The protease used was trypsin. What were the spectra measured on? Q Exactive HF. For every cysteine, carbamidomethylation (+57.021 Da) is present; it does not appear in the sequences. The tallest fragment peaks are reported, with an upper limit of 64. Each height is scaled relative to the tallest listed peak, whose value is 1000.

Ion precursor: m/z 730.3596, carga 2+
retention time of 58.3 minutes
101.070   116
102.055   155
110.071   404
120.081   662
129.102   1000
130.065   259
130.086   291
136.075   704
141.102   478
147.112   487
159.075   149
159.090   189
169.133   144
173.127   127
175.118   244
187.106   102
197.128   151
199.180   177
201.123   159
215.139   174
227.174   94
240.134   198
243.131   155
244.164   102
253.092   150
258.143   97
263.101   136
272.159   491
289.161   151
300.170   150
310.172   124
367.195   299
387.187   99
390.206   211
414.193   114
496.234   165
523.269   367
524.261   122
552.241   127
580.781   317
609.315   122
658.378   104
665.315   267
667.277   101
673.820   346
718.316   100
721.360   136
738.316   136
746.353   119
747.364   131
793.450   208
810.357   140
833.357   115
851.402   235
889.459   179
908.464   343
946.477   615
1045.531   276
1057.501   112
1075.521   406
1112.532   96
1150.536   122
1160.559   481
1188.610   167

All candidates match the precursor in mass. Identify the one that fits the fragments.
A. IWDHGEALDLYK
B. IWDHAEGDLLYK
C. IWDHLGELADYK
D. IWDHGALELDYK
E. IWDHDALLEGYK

IWDHDALLEGYK (E). Count the b and y ions that match: 11 for A, 10 for B, 13 for C, 10 for D and 17 for E.

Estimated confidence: fairly high, 90%
Annotated peaks: 147.112 y_1; 310.172 y_2; 367.195 y_3; 496.234 y_4; 609.315 y_5; 793.450 y_7; 908.464 y_8; 1045.531 y_9; 523.269 y_9 2+; 1160.559 y_10; 580.781 y_10 2+; 673.820 y_11 2+; 300.170 b_2; 667.277 b_5; 738.316 b_6; 851.402 b_7; 1150.536 b_10; 129.102 y_1-H2O; 130.086 y_1-NH3; 665.315 y_11-NH3 2+; 946.477 b_8-H2O; 1075.521 b_9-H2O; 721.360 parent-H2O 2+; 199.180 LL-CO internal; 215.139 LE-CO internal; 227.174 LL internal; 243.131 LE internal; 253.092 DH internal; 102.055 immonium E; 110.071 immonium H; 136.075 immonium Y; 159.090 immonium W